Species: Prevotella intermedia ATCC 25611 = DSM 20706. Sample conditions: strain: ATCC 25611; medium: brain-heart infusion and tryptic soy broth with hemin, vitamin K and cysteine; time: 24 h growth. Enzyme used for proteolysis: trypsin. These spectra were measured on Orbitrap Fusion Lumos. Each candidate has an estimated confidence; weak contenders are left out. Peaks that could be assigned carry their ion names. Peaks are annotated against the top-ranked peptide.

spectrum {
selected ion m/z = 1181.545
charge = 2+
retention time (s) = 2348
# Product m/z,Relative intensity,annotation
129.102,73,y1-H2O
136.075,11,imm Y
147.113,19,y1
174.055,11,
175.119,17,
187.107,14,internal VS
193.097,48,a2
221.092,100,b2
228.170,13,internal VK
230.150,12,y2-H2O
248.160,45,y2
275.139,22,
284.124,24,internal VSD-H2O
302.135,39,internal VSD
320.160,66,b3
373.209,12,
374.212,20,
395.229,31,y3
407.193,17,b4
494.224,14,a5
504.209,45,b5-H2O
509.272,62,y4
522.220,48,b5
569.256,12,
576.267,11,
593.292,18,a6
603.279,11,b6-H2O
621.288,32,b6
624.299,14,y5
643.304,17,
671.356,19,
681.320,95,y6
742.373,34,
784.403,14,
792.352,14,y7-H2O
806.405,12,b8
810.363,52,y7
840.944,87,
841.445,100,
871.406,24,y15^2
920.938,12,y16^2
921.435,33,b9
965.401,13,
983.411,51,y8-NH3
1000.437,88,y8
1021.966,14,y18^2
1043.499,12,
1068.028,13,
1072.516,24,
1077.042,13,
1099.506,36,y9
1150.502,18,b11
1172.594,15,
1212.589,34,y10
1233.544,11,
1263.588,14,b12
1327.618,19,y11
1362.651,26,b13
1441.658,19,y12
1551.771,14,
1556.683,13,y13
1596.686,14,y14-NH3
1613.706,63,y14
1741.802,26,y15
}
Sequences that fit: {"GYVSDVKGDNDLVW[+3.9949]EGDNFTK": "highly likely"}
Calculated monoisotopic mass: 2361.0761 Da; Matched intensity: 74%; Precursor neutral mass: 2361.075 Da